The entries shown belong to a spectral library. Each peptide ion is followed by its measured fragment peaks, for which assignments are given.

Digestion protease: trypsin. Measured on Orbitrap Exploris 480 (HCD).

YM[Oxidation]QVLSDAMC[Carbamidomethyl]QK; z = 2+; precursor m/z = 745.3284
	101.071 51 = imm Q
	129.102 28 = y1-H2O
	136.075 61 = imm Y
	147.113 42 = y1
	159.091 34
	169.134 32
	171.113 29
	175.118 48
	187.144 25
	215.139 23
	218.150 22
	219.113 29
	230.081 83
	242.150 38
	253.096 38
	260.106 26
	267.115 27
	311.105 49 = b2
	322.187 57
	423.169 34
	435.200 30 = y3
	439.166 46 = b3
	538.238 22 = b4
	574.278 22
	727.380 22
	728.373 27
	836.397 24
	839.337 66 = y7
	840.352 21
	855.329 46
	947.470 30
	952.422 100 = y8
	968.418 54
	999.452 26
	1051.498 48 = y9
	1067.475 27
	1135.534 33
	1155.458 25
	1179.548 60 = y10
	1274.511 27
Certainty: almost certain

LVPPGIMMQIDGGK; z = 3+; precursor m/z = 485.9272
	101.071 20 = imm Q
	102.055 12
	104.053 84 = imm M
	120.081 21
	129.102 38 = y1-H2O
	130.065 12
	130.086 18 = y1-NH3
	141.066 36
	147.113 24 = y1
	159.076 47
	173.128 25
	185.165 100 = a2
	187.071 26
	204.134 30 = y2
	213.159 37 = b2
	261.155 40 = y3
	337.222 12
	365.218 39 = internal-PPGI
	376.183 37 = y4
	445.698 13
	454.707 13
	489.266 38 = y5
	496.258 51 = internal-PPGIM
	535.765 19
	571.775 16
	577.371 13 = b6
	600.301 27 = y6-NH3
	613.294 12
	613.802 15 = y12-NH3^2+
	617.327 28 = y6
	622.310 35 = y12^2+
	626.814 17
	627.296 41 = internal-PPGIMM
	635.820 60
	644.365 12
	664.805 16
	748.362 29 = y7
	755.355 16
	757.455 24
	879.412 14 = y8
Certainty: almost certain